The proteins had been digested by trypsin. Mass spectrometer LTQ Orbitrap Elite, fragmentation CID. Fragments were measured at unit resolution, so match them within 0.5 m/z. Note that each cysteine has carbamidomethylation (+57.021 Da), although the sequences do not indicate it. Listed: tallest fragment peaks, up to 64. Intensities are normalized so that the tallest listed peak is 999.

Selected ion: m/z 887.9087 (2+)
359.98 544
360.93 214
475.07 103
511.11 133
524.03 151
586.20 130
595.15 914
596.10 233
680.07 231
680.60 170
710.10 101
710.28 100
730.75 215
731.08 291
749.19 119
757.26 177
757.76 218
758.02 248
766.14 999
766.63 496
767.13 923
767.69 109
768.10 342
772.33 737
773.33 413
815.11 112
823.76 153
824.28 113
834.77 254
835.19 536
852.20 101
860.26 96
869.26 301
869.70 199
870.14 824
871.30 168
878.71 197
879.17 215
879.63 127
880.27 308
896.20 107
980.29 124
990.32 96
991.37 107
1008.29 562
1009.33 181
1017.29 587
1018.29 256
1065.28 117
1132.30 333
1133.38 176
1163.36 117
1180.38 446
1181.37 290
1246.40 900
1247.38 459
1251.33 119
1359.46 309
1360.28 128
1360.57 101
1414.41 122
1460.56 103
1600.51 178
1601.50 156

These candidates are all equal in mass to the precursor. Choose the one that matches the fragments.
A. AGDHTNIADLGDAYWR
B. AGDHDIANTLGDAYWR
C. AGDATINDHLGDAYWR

It's C: AGDATINDHLGDAYWR.

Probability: 0.99
Peak labels:
* 511.11 = b6-H2O
* 524.03 = y3
* 595.15 = y4
* 596.10 = y4 isotope
* 680.07 = y11++
* 710.10 = y5
* 730.75 = y12++
* 749.19 = y6-H2O
* 758.02 = b8
* 766.14 = y13++
* 823.76 = y14++
* 852.20 = y15++
* 878.71 = prec-H2O++
* 880.27 = y7
* 980.29 = a10
* 990.32 = b10-H2O
* 991.37 = b10-NH3
* 1008.29 = b10
* 1009.33 = b10 isotope
* 1017.29 = y8
* 1018.29 = y8 isotope
* 1065.28 = b11
* 1132.30 = y9
* 1133.38 = y9 isotope
* 1163.36 = b12-NH3
* 1180.38 = b12
* 1181.37 = b12 isotope
* 1246.40 = y10
* 1247.38 = y10 isotope
* 1251.33 = b13
* 1359.46 = y11
* 1360.28 = y11 isotope
* 1414.41 = b14
* 1460.56 = y12
* 1600.51 = b15
* 1601.50 = b15 isotope